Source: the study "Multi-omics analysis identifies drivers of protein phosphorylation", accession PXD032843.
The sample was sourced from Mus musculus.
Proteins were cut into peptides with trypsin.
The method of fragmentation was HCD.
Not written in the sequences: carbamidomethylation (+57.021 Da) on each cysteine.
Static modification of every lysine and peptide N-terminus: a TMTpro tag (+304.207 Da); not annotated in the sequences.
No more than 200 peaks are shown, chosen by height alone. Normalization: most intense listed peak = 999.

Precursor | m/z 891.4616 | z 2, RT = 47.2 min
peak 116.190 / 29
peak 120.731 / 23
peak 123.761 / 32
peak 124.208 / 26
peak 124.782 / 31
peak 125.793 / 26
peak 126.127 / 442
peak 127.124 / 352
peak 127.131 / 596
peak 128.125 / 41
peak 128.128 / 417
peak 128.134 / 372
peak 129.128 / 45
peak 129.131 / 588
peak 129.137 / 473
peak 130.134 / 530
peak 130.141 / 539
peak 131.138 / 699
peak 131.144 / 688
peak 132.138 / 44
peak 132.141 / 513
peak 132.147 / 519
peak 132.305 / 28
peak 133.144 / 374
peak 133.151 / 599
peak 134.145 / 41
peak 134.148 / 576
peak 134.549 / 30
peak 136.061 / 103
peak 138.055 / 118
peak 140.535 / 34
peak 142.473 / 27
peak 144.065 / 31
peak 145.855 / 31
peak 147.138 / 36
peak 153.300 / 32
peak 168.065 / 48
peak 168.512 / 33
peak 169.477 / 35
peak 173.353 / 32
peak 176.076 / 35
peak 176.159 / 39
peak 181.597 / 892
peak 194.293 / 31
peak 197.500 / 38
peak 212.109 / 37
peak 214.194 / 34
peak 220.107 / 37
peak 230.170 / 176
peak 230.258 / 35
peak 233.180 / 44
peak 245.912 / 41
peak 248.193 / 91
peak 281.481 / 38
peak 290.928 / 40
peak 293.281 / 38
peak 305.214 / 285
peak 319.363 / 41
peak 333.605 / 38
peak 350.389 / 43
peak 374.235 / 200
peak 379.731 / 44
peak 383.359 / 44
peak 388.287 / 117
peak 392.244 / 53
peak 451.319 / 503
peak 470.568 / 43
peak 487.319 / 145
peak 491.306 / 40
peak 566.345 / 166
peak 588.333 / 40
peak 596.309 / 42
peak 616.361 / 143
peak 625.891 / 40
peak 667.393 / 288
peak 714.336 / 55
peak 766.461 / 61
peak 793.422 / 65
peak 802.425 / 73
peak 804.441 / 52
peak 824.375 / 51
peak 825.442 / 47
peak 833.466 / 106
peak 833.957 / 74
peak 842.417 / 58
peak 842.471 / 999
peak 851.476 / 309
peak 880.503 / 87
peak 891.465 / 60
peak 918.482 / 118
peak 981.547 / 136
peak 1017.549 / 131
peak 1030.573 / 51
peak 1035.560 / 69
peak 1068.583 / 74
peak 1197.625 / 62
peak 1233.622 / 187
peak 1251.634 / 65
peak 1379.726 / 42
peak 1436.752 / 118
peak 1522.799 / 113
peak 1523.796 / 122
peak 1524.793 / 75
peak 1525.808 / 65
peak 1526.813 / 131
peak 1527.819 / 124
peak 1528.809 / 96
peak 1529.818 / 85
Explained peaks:
451.319,y1
566.345,y2
667.393,y3
766.461,y4
880.503,y5
981.547,y6
1068.583,y7
1197.625,y8
714.336,b3
487.319,b2-H3PO4
616.361,b3-H3PO4
804.441,b5-H3PO4
918.482,b6-H3PO4
1017.549,b7-H3PO4
1233.622,b9-H3PO4
842.471,precursor-H3PO4^2
891.465,precursor^2
305.214,tag ion
126.127,tag reporter
127.124,tag reporter
127.131,tag reporter
128.125,tag reporter
128.128,tag reporter
128.134,tag reporter
129.128,tag reporter
129.131,tag reporter
129.137,tag reporter
130.134,tag reporter
130.141,tag reporter
131.138,tag reporter
131.144,tag reporter
132.138,tag reporter
132.141,tag reporter
132.147,tag reporter
133.144,tag reporter
133.151,tag reporter
134.145,tag reporter
134.148,tag reporter
Proposed sequence: S[Phospho]LESTNVTDK
Conf.: secure
Calculated mass: 1780.9105 Da; Mass error: -1.0 ppm; Share of listed intensity explained: 70%; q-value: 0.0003; Precursor neutral mass: 1780.909 Da; Residues whose order the peaks leave open: S1-L2